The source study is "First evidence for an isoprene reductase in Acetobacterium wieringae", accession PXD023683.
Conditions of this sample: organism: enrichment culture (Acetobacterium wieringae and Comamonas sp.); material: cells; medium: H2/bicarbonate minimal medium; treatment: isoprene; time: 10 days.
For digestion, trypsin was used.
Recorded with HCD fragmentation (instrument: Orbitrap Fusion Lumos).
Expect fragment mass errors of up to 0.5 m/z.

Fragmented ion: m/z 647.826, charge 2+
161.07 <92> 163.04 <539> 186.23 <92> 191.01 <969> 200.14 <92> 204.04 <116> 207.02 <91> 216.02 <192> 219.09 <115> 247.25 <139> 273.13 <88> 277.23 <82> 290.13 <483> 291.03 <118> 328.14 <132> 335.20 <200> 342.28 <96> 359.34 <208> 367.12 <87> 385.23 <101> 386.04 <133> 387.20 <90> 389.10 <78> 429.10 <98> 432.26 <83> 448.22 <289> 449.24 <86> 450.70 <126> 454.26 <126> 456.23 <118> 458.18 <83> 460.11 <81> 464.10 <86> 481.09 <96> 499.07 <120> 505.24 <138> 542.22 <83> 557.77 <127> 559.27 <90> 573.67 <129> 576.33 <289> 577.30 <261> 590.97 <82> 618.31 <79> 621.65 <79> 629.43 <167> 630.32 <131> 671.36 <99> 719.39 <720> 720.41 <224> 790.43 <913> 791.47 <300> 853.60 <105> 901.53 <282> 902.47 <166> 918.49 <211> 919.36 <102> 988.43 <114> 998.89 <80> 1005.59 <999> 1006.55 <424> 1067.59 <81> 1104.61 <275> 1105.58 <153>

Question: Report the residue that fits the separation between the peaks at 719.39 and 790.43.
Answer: Subtraction gives 71.04, which matches the residue mass of alanine (A) (71.04).

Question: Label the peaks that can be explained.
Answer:
y2 +GK: 204.04
y3 +M: 335.20
y4 +L: 448.22
y5 +E: 577.30
y7 +AA: 719.39
y8 +A: 790.43
y9 +Q: 918.49
y10 +S: 1005.59
y11 +V: 1104.61
b1 +[Carbamyl]-F: 191.01
b2 +V: 290.13
b4 +SQ: 505.24
b5 +A: 576.33
y2-H2O: 186.23
a1: 163.04
b5-NH3 or y5-H2O: 559.27
y4 13C: 449.24
y7 13C: 720.41
y8 13C: 791.47
y9 13C: 919.36
y10 13C: 1006.55
y11 13C: 1105.58

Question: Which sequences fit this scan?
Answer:
1) [Carbamyl]-FVSQAAAELMGK: high, 85%
2) none of these: very low, 15%

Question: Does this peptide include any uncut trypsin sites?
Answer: None were missed.

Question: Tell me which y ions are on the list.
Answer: y2, y3, y4, y5, y7, y8, y9, y10 and y11.

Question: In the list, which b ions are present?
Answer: b1, b2, b4 and b5.

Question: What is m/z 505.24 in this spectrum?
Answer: m/z 505.24 is identified as b4, representing the first 4 residues (FVSQ), charge 1+.